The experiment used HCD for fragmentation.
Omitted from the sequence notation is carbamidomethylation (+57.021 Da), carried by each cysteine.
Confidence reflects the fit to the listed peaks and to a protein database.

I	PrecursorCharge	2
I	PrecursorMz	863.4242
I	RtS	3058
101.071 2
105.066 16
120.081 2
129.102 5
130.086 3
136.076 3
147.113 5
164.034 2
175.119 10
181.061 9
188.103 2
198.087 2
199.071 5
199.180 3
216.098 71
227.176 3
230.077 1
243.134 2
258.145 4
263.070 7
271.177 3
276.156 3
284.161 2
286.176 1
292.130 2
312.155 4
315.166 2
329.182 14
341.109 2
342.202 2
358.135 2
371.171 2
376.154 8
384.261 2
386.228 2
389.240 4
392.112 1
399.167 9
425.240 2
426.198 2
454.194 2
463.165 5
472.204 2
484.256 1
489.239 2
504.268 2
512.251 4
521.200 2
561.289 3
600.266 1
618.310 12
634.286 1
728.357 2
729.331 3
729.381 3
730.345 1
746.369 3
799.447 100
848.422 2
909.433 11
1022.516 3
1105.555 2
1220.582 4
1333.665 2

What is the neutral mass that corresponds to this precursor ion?
Result 1724.834 Da; calc: (m/z − 1.00728) × 2.

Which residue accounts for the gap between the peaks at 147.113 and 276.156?
Subtraction gives 129.043, which matches the residue mass of glutamate (E) (129.043).

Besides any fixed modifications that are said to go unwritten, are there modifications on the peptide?
Yes. To be listed: oxidation on M6.

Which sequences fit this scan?
SQILDM[+15.9949]IYQGGDLEK - 99%

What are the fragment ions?
101.071 imm. Q; 129.102 y1-H2O; 130.086 y1-NH3; 136.076 imm. Y; 147.113 y1; 188.103 a2; 198.087 b2-H2O; 199.071 b2-NH3; 199.180 internal-IL-CO; 216.098 b2; 227.176 internal-IL; 230.077 internal-GGD; 243.134 internal-LE; 258.145 y2-H2O; 263.070 internal-DM[+15.9949]; 276.156 y2; 292.130 internal-YQ; 312.155 b3-NH3; 329.182 b3; 342.202 internal-ILD; 358.135 internal-QGGD; 376.154 internal-LDM[+15.9949]; 389.240 y3; 425.240 b4-NH3; 489.239 internal-ILDM[+15.9949]; 504.268 y4; 561.289 y5; 618.310 y6; 634.286 y11-NH3²⁺; 728.357 y7-H2O; 746.369 y7; 909.433 y8; 1022.516 y9; 1105.555 y10-CH4SO; 1220.582 y11-CH4SO; 1333.665 y12-CH4SO

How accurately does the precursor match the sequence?
We calculate m/z 863.4218, so the error is +2.7 ppm.

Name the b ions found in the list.
b2 and b3.

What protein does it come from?
Sulfotransferase 1A1 (SULT1A1, P50225), residues 55 to 69 (other genes whose proteins hold it: 3).